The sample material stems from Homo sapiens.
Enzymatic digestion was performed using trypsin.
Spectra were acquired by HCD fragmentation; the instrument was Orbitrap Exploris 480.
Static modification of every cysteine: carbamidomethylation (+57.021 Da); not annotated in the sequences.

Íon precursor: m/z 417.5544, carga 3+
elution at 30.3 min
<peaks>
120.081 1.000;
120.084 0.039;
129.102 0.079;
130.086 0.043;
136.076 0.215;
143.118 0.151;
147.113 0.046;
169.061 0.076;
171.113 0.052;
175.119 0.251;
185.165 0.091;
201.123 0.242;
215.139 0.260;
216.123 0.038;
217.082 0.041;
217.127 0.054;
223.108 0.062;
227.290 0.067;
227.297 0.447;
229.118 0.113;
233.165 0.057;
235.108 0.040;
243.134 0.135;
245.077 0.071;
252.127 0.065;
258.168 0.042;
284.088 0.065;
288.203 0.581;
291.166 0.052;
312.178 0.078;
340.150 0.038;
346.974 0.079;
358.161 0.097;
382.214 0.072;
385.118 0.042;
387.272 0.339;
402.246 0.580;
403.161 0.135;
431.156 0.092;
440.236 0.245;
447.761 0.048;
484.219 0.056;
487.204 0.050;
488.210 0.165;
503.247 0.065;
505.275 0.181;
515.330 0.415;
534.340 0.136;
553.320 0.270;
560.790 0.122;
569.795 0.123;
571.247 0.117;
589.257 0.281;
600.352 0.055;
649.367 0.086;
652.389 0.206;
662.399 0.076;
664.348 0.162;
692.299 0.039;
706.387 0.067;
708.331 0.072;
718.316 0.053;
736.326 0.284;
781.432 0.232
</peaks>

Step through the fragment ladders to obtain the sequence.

From precursor m/z 417.5544 and charge 3+, the neutral mass comes to 1249.641 Da.

Here is the y series, read from the C-terminus and starting from water plus a proton (19.018):
y1 175.119: +156.101 = R
y2 288.203: +113.084 = L/I
y3 402.246: +114.043 = N
y4 515.330: +113.084 = L/I
y5 662.399: +147.069 = F
From the last y ion to the intact peptide (MH+): 588.25 = an unassigned stretch

The b series is read from the N-terminus and starts from a proton (1.007):
b? 488.210: +487.203 = an unassigned stretch
b? 589.257: +101.047 = T
b? 736.326: +147.069 = F

What the steps support is [487.203]TFLNLR; they leave the rest open. I and L are not distinguished.

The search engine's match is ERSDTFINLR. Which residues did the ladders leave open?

- ERSD: calculated 487.203, observed 487.203
Total: 1249.641 Da calculated, 1249.641 Da from the precursor.

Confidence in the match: 0.99
Fragment ions: imm. F = 120.081 | y1 = 175.119 | y4 2+ = 258.168 | y2 = 288.203 | y3 = 402.246 | b4 = 488.210 | y4 = 515.330 | b5-H2O = 571.247 | b5 = 589.257 | y5 = 662.399 | a6 = 708.331 | b6-H2O = 718.316 | b6 = 736.326
Probably mixed in: LEDLEVIQHR (3+, m/z 417.90): b2 = 243.134 | y2 = 312.178 | b3 = 358.161 | y3 = 440.236 | y4 = 553.320 | y5 = 652.389 | y6 = 781.432